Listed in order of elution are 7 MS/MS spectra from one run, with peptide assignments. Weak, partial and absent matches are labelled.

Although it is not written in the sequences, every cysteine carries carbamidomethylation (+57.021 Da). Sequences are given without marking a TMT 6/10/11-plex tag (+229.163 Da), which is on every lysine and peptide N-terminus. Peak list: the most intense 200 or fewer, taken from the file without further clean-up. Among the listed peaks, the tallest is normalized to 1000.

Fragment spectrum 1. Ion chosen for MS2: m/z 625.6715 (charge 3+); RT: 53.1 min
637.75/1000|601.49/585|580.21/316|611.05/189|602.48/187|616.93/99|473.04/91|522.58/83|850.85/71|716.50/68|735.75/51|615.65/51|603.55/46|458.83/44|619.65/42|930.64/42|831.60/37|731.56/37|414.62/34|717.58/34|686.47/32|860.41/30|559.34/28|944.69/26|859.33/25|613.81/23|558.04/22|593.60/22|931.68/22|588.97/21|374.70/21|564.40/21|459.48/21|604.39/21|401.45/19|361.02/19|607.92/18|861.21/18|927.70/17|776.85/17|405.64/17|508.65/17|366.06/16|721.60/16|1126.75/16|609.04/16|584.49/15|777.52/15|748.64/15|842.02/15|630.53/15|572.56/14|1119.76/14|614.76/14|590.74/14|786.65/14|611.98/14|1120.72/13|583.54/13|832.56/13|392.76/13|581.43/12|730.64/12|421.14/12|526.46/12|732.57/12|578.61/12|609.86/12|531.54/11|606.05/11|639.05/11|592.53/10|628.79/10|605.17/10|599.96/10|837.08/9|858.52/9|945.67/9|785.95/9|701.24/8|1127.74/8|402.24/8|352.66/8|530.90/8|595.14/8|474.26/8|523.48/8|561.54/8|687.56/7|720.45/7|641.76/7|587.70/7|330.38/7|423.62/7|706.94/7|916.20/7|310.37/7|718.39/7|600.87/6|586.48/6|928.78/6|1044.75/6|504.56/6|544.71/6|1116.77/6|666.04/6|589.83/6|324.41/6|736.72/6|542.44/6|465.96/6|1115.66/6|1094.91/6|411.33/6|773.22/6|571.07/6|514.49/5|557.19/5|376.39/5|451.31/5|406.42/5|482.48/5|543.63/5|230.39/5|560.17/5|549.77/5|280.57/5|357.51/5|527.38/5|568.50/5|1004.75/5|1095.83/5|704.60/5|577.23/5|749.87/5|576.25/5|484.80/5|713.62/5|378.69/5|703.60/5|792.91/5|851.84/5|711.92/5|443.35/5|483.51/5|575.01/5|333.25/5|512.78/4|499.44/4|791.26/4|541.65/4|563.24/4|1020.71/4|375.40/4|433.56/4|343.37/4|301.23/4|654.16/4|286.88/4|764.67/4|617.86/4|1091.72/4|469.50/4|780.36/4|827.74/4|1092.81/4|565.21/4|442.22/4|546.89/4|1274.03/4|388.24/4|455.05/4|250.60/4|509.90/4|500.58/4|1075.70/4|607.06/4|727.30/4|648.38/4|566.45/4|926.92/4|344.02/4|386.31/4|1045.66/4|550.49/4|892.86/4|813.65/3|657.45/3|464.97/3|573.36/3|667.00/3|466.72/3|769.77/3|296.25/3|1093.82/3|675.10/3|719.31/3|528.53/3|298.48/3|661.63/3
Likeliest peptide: GRGFTPVVDDPVTER picked at isotope +1 [secure, 99%]
Modifications: only the fixed ones | Backbone bonds with an ion: 6 of 14 | Taxon: Mus musculus
Identified fragments: 601.49 y5; 831.60 y7; 930.64 y8; 944.69 b7; 473.04 b7++; 522.58 b8++; 580.21 b9++; 637.75 b10++; 735.75 b12++; 850.85 b14++; 731.56 b5-NH3; 602.48 y5 iso1; 732.57 b5-NH3 iso1; 832.56 y7 iso1; 931.68 y8 iso1; 945.67 b7 iso1

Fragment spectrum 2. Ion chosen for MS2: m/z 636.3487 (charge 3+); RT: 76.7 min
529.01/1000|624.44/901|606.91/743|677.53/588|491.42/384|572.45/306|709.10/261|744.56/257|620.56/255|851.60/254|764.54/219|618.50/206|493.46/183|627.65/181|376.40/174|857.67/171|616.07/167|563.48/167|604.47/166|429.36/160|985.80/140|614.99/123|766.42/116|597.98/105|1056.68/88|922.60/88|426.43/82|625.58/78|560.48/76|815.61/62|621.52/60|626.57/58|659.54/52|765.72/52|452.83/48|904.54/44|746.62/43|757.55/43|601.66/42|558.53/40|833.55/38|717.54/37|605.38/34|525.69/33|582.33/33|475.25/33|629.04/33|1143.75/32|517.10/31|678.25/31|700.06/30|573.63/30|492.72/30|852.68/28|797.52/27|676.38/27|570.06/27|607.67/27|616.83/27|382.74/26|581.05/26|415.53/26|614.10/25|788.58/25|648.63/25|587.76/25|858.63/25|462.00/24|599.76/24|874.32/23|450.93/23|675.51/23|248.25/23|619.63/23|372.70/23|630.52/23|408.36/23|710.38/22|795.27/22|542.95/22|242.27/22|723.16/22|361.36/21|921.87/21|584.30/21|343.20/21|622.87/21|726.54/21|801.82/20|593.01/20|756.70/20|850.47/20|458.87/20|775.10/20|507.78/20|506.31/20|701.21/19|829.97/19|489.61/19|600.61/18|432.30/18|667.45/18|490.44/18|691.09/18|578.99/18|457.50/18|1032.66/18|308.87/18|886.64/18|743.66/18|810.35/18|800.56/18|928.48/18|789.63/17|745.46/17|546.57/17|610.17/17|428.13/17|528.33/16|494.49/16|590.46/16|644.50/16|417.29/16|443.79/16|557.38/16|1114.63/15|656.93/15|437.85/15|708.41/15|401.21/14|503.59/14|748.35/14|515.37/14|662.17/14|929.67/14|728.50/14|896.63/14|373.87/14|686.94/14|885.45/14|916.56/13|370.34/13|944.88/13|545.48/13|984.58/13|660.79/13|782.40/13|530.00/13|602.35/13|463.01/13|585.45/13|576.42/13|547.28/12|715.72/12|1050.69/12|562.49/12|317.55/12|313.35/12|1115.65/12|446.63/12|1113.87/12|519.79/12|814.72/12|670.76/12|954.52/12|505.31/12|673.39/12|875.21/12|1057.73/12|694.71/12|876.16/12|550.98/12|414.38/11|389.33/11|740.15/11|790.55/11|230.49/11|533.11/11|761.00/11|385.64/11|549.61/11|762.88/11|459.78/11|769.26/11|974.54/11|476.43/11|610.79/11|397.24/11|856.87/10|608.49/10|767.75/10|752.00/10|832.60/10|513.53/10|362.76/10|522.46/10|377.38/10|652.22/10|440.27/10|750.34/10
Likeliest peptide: CLLQIQASSGEN[Deamidated]K [secure, 99%]
Modifications: deamidation on N12 | Backbone bonds with an ion: 9 of 12 | Taxon: Mus musculus
Identified fragments: 376.40 y1; 491.42 y2; 620.56 y3; 677.53 y4; 764.54 y5; 851.60 y6; 426.43 y6++; 922.60 y7; 462.00 y7++; 744.56 b4; 857.67 b5; 429.36 b5++; 985.80 b6; 493.46 b6++; 1056.68 b7; 529.01 b7++; 1143.75 b8; 572.45 b8++; 616.07 b9++; 709.10 b11++; 766.42 b12++; 726.54 b4-H2O; 563.48 b8-H2O++; 606.91 b9-H2O++; 377.38 y1 iso1; 621.52 y3 iso1; 745.46 b4 iso1; 765.72 y5 iso1; 852.68 y6 iso1; 858.63 b5 iso1; 1057.73 b7 iso1

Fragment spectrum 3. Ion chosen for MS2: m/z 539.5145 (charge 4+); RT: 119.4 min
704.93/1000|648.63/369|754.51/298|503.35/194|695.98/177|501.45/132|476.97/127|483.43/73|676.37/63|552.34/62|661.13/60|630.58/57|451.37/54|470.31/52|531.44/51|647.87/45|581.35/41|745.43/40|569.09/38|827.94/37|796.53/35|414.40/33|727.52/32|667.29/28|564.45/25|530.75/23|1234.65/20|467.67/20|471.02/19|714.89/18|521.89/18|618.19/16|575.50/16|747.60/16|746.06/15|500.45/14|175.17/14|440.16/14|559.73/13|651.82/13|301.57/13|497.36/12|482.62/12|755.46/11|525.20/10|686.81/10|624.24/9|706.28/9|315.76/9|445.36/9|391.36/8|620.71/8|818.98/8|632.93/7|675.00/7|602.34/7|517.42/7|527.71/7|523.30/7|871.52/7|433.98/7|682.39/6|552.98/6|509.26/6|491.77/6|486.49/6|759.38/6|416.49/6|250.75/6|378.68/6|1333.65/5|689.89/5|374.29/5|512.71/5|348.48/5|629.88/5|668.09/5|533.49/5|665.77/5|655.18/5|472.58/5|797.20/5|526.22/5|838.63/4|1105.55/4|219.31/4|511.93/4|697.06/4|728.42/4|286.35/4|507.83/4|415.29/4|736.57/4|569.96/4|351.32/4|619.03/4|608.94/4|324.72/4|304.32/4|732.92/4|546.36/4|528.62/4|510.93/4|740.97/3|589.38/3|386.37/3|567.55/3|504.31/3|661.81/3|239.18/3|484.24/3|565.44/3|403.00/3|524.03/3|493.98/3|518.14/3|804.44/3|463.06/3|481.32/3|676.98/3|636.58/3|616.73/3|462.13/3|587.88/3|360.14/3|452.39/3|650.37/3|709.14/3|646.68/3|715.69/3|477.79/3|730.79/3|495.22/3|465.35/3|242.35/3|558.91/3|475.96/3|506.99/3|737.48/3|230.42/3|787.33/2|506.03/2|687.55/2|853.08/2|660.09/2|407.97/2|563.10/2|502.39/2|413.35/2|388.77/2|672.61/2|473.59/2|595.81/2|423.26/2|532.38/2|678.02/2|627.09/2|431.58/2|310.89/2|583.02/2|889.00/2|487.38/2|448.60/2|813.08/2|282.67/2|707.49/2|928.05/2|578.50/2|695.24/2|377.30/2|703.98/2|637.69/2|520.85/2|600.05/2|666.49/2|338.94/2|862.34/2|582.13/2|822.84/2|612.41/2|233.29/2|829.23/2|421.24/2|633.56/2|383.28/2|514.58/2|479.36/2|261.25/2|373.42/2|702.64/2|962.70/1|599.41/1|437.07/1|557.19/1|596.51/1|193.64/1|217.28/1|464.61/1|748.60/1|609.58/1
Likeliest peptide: AISFVGSNQAGEYIFER and a calcium ion in place of two protons (+37.947 Da), position not fixed by the fragments [probable, 90%]
Taxon: Mus musculus
Identified fragments: 451.37 y3; 564.45 y4; 727.52 y5; 676.37 y11++; 704.93 y12++; 754.51 y13++; 827.94 y14++; 414.40 b2; 501.45 b3; 648.63 b4; 796.53 b13++; 695.98 y12-H2O++; 745.43 y13-H2O++; 483.43 b3-H2O; 630.58 b4-H2O; 415.29 b2 iso1; 452.39 y3 iso1; 484.24 b3-H2O iso1; 502.39 b3 iso1; 565.44 y4 iso1; 728.42 y5 iso1

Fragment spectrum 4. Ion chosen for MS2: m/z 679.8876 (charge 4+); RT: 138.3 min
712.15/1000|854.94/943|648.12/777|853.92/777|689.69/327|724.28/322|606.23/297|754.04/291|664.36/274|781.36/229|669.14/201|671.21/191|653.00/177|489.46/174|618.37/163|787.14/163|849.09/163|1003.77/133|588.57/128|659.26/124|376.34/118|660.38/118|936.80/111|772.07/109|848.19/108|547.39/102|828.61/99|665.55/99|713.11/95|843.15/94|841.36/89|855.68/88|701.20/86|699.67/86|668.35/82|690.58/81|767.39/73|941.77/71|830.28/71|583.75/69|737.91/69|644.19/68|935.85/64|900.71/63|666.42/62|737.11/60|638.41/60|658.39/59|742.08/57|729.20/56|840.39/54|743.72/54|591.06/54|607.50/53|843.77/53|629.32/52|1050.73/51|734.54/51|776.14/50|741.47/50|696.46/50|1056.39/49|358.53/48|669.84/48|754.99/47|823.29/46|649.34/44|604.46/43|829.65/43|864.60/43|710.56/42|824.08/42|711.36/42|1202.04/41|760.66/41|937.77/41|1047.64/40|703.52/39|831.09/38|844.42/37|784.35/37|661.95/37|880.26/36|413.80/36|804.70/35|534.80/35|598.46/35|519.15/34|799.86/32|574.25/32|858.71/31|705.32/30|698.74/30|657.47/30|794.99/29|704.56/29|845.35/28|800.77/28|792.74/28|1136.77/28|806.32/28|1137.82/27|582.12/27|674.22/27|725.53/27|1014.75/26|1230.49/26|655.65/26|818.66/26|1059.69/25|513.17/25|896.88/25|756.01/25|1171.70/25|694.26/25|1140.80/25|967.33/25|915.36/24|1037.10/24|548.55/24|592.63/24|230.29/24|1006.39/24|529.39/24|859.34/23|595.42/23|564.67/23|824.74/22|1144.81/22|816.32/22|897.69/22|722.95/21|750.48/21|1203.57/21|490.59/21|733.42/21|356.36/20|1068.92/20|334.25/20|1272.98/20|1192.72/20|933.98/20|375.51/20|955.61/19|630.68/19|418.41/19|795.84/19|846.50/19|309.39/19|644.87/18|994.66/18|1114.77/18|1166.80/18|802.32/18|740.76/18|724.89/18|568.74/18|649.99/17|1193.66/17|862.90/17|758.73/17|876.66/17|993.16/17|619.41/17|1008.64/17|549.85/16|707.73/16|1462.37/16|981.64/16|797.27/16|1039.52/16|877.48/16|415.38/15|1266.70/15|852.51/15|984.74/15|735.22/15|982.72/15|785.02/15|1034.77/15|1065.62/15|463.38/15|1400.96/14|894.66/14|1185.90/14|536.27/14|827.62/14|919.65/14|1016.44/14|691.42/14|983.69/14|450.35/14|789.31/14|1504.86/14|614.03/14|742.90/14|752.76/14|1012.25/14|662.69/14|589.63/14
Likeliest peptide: STEAPLIIRPDSGNPLDTVLK + a sodium ion in place of a proton (+21.982 Da) (site open) [probable, 90%]
Taxon: Mus musculus
Identified fragments: 376.34 y1; 489.46 y2; 588.57 y3; 689.69 y4; 648.12 y10++; 754.04 y12++; 668.35 y16+++; 724.28 y18+++; 547.39 b3; 618.37 b4; 828.61 b6; 606.23 b9++; 712.15 b11++; 841.36 b14++; 529.39 b3-H2O; 490.59 y2 iso1; 548.55 b3 iso1; 589.63 y3 iso1; 619.41 b4 iso1; 690.58 y4 iso1; 829.65 b6 iso1

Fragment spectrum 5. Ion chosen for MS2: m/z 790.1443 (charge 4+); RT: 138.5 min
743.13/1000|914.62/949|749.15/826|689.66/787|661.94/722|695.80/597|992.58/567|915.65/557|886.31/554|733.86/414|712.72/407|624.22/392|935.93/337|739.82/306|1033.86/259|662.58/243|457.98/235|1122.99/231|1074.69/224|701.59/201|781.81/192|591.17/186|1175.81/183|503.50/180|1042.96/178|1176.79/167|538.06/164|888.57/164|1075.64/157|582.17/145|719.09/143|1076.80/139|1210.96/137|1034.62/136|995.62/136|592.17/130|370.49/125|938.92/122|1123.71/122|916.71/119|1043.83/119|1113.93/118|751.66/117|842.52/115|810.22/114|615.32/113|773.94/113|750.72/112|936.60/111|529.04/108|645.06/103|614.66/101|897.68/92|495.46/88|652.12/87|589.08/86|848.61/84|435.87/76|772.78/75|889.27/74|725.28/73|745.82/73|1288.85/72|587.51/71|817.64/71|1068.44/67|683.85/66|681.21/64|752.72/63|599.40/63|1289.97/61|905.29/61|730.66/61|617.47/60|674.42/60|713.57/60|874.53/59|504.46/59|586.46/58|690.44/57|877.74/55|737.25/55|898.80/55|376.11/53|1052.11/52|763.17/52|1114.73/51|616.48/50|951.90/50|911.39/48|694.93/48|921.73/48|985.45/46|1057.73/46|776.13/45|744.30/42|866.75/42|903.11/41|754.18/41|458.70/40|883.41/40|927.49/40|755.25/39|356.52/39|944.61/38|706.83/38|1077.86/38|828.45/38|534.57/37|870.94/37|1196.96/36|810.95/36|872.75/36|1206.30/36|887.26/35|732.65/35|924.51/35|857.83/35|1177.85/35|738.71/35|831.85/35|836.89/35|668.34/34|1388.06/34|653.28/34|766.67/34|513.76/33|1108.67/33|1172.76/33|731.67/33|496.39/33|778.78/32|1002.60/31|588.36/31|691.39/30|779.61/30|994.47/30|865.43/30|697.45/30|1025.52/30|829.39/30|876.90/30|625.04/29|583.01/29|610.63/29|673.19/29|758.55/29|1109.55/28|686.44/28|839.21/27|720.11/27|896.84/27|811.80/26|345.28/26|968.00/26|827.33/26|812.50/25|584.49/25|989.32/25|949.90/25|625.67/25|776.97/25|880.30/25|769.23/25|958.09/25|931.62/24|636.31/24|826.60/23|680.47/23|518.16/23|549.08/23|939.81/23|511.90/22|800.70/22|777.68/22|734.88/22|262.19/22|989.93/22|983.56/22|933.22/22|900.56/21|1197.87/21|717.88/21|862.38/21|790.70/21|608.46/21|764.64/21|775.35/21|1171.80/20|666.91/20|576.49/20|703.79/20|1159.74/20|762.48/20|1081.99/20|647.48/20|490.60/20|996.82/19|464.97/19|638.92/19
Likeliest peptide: AGHPFMWN[Deamidated]EHLGYVLTCPSNLGTGLR [probable, 90%]
Modifications: deamidation on N8 | Backbone bonds with an ion: 13 of 25 | Taxon: Mus musculus
Identified fragments: 503.50 y5; 730.66 y7; 817.64 y8; 914.62 y9; 457.98 y9++; 1074.69 y10; 538.06 y10++; 1175.81 y11; 1288.85 y12; 645.06 y12++; 701.59 y19+++; 495.46 b3; 739.82 b5; 370.49 b5++; 529.04 b7++; 886.31 b13++; 935.93 b14++; 624.22 b14+++; 661.94 b15+++; 695.80 b16+++; 1122.99 b17++; 749.15 b17+++; 938.92 b23+++; 995.62 b25+++; 897.68 y9-NH3; 1033.86 b16-H2O++; 1113.93 b17-H2O++; 1042.96 b16++ or y19-H2O++; 496.39 b3 iso1; 504.46 y5 iso1; 731.67 y7 iso1; 898.80 y9-NH3 iso1; 915.65 y9 iso1; 1075.64 y10 iso1; 1176.79 y11 iso1; 1289.97 y12 iso1

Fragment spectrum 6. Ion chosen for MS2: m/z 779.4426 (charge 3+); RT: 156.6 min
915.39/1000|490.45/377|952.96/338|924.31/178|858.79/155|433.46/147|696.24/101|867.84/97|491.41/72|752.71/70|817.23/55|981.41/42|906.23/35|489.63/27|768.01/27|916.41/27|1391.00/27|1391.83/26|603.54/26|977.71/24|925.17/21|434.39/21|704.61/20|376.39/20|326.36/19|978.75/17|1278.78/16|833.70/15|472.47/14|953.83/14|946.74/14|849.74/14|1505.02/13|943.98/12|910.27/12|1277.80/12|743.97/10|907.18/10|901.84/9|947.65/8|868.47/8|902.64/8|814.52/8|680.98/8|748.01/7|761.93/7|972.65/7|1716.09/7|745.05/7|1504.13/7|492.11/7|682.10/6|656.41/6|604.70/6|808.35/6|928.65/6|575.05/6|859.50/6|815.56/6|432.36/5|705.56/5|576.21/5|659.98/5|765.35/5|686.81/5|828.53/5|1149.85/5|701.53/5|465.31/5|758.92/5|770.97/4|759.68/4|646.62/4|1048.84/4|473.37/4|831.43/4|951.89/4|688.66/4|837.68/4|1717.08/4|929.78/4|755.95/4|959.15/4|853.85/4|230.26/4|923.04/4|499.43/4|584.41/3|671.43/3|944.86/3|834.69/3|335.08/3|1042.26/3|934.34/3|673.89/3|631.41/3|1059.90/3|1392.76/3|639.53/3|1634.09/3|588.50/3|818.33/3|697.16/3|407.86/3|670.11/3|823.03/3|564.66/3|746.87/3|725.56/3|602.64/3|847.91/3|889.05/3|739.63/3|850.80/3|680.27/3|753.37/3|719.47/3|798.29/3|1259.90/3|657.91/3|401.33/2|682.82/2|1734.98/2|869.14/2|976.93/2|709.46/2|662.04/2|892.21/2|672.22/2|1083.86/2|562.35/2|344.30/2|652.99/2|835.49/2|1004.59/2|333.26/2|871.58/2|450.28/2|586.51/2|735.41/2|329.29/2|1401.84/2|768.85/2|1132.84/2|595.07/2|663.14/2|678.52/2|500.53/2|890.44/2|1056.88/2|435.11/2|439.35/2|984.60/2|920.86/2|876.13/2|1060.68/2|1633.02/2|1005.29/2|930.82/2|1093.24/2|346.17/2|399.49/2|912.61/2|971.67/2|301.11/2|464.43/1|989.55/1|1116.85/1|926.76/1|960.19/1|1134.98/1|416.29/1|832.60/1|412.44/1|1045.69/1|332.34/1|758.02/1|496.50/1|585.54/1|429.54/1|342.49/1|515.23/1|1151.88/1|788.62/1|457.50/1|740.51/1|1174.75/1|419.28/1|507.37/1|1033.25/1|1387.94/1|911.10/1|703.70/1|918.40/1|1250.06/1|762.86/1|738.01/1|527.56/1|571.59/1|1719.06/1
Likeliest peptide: VGLSDLYN[Deamidated]GQILETIGGK [favoured, 80%]; alternatively another sequence or form [outside chance, 20%]
Identified fragments: 433.46 y2; 490.45 y3; 603.54 y4; 704.61 y5; 977.71 b7; 489.63 b7++; 1391.00 b11; 696.24 b11++; 752.71 b12++; 817.23 b13++; 867.84 b14++; 924.31 b15++; 952.96 b16++; 981.41 b17++; 858.79 b14-H2O++; 915.39 b15-H2O++; 434.39 y2 iso1; 491.41 y3 iso1; 604.70 y4 iso1; 705.56 y5 iso1; 978.75 b7 iso1; 1391.83 b11 iso1

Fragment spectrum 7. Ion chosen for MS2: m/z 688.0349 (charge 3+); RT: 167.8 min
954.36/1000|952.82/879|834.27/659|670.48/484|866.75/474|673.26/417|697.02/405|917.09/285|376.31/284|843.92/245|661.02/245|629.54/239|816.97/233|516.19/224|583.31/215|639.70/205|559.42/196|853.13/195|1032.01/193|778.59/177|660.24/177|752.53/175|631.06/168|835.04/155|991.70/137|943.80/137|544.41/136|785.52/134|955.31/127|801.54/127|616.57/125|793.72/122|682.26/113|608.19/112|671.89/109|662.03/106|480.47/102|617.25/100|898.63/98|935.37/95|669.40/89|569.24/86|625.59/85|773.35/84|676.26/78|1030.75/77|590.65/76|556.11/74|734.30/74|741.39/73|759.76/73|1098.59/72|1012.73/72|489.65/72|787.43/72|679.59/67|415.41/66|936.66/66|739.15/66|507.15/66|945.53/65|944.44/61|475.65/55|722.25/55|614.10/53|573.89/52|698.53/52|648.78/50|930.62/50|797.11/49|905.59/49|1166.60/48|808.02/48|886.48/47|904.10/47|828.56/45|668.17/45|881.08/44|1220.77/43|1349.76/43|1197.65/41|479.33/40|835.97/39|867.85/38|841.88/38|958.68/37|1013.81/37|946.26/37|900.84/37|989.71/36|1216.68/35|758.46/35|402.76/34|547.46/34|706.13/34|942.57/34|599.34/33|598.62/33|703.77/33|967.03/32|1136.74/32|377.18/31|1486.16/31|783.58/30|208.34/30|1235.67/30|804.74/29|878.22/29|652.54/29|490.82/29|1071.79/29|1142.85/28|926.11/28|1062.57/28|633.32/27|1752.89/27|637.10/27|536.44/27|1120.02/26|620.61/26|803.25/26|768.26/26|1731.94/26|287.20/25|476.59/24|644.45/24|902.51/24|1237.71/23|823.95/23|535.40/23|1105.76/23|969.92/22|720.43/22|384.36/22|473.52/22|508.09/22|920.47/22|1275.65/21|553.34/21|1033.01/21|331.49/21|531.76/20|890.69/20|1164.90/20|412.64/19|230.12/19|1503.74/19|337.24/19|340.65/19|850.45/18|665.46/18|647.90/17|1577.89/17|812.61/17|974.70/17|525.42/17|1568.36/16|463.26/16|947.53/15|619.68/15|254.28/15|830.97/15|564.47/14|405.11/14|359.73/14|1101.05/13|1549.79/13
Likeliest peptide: no peptide assigned

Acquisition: Organism: Mus musculus. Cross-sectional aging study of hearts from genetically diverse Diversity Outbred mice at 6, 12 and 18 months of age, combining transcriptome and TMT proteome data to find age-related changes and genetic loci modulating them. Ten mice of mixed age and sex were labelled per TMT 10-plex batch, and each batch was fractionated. Whole hearts lysed in SDS buffer, reduced/alkylated, methanol/chloroform precipitated, Lys-C/trypsin digested, TMT 10-plex labelled, basic reversed-phase fractionated into 24 fractions, LC-MS/MS on Orbitrap Fusion. Experimental condition: strain: Diversity Outbred; material: heart; mixed in run: 10 mice of ages 6, 12 and 18 months, both sexes. Proteins were digested with trypsin. The instrument in this experiment was Orbitrap Fusion; ions were fragmented by CID. Fragments were measured at unit resolution, so match them within 0.5 m/z.